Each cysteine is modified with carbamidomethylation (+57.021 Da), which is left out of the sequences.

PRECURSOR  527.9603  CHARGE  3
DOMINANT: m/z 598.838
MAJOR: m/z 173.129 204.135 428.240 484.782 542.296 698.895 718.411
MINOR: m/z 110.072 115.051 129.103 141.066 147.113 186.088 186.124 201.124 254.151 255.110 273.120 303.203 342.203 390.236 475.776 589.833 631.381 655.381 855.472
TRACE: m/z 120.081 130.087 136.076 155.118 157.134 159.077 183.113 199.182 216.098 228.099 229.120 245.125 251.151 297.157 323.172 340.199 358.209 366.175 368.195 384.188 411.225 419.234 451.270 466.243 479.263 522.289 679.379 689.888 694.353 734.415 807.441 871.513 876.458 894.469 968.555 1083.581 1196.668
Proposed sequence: GGASILDLHSGALSVGK [near certain, 99%]
PTMs: none | Calculated mass: 1580.8522 Da | Cleavages seen: 13 of 16 | Observed mass: 1580.859 Da
Fragment ions: 110.072 [immonium H], 115.051 [b2], 129.103 [y1-18], 130.087 [y1-17], 141.066 [int AS-18], 147.113 [y1], 159.077 [int AS], 173.129 [int SI-28], 183.113 [int SI-18], 186.088 [b3], 186.124 [y2-18], 201.124 [int SI], 204.135 [y2], 216.098 [int GAS], 229.120 [int LD], 245.125 [a4], 251.151 [int LH], 255.110 [b4-18], 273.120 [b4], 303.203 [y3], 342.203 [int ILD], 368.195 [b5-18], 390.236 [y4], 419.234 [y9-18^2], 428.240 [y9^2], 475.776 [y10-18^2], 479.263 [int LDLH], 484.782 [y10^2], 522.289 [parent-17^3], 542.296 [y11^2], 589.833 [y12-18^2], 598.838 [y12^2], 631.381 [y7], 655.381 [y13^2], 689.888 [y14-18^2], 698.895 [y14^2], 718.411 [y8], 734.415 [y15^2], 855.472 [y9], 968.555 [y10], 1083.581 [y11], 1196.668 [y12]

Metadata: Organism: Homo sapiens. Spectra were acquired by HCD fragmentation.